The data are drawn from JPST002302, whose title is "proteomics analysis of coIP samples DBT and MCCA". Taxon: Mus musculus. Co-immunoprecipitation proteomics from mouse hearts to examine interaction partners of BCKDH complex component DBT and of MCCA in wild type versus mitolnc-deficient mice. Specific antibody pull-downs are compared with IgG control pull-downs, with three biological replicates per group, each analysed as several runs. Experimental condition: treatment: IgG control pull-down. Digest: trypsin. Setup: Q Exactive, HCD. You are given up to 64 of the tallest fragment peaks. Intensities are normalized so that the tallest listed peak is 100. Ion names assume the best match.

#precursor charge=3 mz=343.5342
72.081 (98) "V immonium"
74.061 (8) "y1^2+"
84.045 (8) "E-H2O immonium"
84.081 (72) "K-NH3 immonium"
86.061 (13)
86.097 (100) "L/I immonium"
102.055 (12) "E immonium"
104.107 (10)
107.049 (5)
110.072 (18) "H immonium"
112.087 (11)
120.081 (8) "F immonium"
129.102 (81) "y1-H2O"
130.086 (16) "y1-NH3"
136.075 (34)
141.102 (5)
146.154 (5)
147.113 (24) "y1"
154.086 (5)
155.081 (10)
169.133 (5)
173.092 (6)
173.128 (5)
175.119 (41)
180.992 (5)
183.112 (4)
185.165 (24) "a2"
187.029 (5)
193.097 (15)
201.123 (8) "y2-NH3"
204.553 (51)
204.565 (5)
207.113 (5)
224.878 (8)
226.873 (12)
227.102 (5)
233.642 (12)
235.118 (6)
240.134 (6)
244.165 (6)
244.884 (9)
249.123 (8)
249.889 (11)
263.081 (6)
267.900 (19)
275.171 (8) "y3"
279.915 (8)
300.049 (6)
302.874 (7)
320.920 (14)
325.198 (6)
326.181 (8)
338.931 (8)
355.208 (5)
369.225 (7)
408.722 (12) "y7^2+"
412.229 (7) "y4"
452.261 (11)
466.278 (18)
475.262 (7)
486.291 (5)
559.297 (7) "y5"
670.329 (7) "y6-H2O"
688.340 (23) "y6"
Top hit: VLKEFHGAK
Reliability: 0.99
Other candidates: -
Mods: none
Calculated mass: 1027.5815 Da
Precursor error: -0.7 ppm
Explained intensity: 54%
Bonds covered: 6 of 8
Source protein: Glutamine amidotransferase-like class 1 domain-containing protein 3, mitochondrial (Gatd3, Q9D172)
Location: 160-168
Species: Mus musculus
Precursor neutral mass: 1027.581 Da